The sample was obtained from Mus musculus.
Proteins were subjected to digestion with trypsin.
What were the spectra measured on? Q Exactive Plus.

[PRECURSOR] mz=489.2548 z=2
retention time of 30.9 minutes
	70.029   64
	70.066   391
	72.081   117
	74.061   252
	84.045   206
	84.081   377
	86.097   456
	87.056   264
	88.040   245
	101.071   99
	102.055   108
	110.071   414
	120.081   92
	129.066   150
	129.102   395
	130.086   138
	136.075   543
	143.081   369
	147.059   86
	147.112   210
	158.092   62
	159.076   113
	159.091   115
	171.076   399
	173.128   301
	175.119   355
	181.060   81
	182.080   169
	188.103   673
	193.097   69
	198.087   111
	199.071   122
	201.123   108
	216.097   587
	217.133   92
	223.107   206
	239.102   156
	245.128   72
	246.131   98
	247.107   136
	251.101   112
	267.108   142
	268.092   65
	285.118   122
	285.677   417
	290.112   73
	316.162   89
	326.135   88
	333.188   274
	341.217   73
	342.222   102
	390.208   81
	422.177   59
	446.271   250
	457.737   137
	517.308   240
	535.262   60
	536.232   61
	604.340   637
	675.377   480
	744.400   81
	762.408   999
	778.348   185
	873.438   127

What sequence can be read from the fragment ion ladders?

The precursor at m/z 489.2548, charge 2+, has a neutral mass of 976.495 Da.

With water plus a proton (19.018) as the starting point, the y ladder from the C-terminus reads:
y1 175.119: +156.101 = R
y3 333.188: +158.069 = a gap, perhaps A + S, or G + T
y4 446.271: +113.083 = L/I
y5 517.308: +71.037 = A
y6 604.340: +87.032 = S
y7 675.377: +71.037 = A
y8 762.408: +87.031 = S
Remainder from the last y ion to MH+: 215.09 = a gap, perhaps N + T, or Q + S

From these steps alone: [215.09 Da]SASAL[158.069 Da]R. Any L could be I.

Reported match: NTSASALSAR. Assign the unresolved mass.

Gap 215.09 -> NT (215.091)
Gap 158.069 -> SA (158.069)
Peptide mass: 976.494 Da (calculated).

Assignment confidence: firm
Peak assignments:
  175.12 y1 +R
  333.19 y3 +SA
  446.27 y4 +L
  517.31 y5 +A
  604.34 y6 +S
  675.38 y7 +A
  762.41 y8 +S
  216.10 b2 +NT
  158.09 y1-NH3
  316.16 y3-NH3
  744.40 y8-H2O
  198.09 b2-H2O
  199.07 b2-NH3
  285.12 b3-H2O
  87.06 a1
  188.10 a2
  159.08 int(SA)
  173.13 int(LS-CO)
  201.12 int(LS)
  74.06 Imm-T
  86.10 Imm-L/I